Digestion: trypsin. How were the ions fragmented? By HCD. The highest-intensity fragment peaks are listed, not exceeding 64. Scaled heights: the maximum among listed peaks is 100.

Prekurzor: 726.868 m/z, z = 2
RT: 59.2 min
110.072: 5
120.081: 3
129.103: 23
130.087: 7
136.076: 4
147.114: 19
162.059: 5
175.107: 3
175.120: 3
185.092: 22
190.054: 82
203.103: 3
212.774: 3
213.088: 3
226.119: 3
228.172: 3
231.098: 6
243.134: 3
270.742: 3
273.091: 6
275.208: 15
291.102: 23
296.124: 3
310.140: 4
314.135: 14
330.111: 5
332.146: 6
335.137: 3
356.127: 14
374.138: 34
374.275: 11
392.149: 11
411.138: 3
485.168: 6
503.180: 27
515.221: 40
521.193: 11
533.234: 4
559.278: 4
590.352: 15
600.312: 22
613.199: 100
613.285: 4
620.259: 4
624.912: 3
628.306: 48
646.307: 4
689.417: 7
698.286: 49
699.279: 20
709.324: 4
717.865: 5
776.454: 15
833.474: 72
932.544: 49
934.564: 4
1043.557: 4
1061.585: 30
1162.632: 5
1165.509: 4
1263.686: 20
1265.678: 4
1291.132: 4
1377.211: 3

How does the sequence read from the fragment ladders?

Neutral precursor mass: 1451.721 Da, from m/z 726.868 at charge 2+.

y ladder (C-terminus first), start = water + proton (19.018):
y1 147.114: +128.096 = K
y2 275.208: +128.094 = K
y3 374.275: +99.067 = V
y5 590.352: +216.077 = perhaps D + T, or E + S (order unknown)
y6 689.417: +99.065 = V
y7 776.454: +87.037 = S
y8 833.474: +57.020 = G
y9 932.544: +99.070 = V
y10 1061.585: +129.041 = E
y11 1162.632: +101.047 = T
y12 1263.686: +101.054 = T
Gap between the last y ion and the whole peptide (MH+): 189.04 = M(+15.99) with the terminal +42.01

b ladder, read from the N-terminal end, beginning with a proton (1.007):
b1 190.054: +189.047 = M(+15.99) with the terminal +42.01
b2 291.102: +101.048 = T
b3 392.149: +101.047 = T
b4 521.193: +129.044 = E
b5 620.259: +99.066 = V

So far the sequence reads [+42.0106]-M[+15.9949]TTEVGSV[216.077]VKK, with masses in place of the unread parts.

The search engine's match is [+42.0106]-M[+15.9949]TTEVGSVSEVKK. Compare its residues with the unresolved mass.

216.077 Da is SE, whose residues add up to 216.075.
Its calculated mass is 1451.718 Da, and the precursor gives 1451.721.

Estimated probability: 0.99
Peak labels:
m/z 129.103: y1-H2O
m/z 130.087: y1-NH3
m/z 147.114: y1
m/z 162.059: a1
m/z 175.107: internal TT-CO
m/z 185.092: internal TT-H2O
m/z 190.054: b1
m/z 203.103: internal TT
m/z 213.088: internal TE-H2O
m/z 228.172: internal VK
m/z 231.098: internal TE
m/z 273.091: b2-H2O
m/z 275.208: y2
m/z 291.102: b2
m/z 314.135: internal TTE-H2O
m/z 332.146: internal TTE
m/z 374.138: b3-H2O
m/z 374.275: y3
m/z 392.149: b3
m/z 503.180: b4-H2O
m/z 521.193: b4
m/z 590.352: y5
m/z 613.285: b6-CH4SO
m/z 620.259: b5
m/z 689.417: y6
m/z 717.865: precursor-H2O^2
m/z 776.454: y7
m/z 833.474: y8
m/z 932.544: y9
m/z 1061.585: y10
m/z 1162.632: y11
m/z 1263.686: y12